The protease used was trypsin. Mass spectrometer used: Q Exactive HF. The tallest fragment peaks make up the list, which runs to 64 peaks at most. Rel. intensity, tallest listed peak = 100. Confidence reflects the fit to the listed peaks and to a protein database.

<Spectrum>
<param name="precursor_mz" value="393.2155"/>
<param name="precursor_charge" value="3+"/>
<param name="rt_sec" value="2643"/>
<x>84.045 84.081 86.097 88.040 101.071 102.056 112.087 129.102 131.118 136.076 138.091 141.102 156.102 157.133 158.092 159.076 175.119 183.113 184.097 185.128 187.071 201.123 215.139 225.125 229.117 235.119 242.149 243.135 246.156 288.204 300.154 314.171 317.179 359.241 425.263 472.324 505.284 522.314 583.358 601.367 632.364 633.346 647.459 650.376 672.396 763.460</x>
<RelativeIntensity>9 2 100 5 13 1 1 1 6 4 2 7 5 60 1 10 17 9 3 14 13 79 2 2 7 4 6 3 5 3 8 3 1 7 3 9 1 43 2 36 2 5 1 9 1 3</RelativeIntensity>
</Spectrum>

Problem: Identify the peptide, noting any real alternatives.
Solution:
1. DLDALQPHIR 99%

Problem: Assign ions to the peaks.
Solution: immonium Q-NH3 (84.045), immonium L/I (86.097), a1 (88.040), immonium Q (101.071), immonium R-NH3 (112.087), int AL-CO (157.133), y1-NH3 (158.092), int DA-CO (159.076), y1 (175.119), int AL (185.128), int DA (187.071), a2 (201.123), b2 (229.117), int PH (235.119), int LQ (242.149), y2 (288.204), int LDA (300.154), y5-NH3^2 (317.179), y3 (425.263), y4-NH3 (505.284), y4 (522.314), y5-NH3 (633.346), y5 (650.376), y6 (763.460)

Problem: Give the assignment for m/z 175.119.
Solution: m/z 175.119: y1, the last residue (R), charge 1+.

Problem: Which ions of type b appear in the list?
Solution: b2.

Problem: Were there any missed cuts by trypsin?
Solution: Missed sites: 0.

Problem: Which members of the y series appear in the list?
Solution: y1, y2, y3, y4, y5 and y6.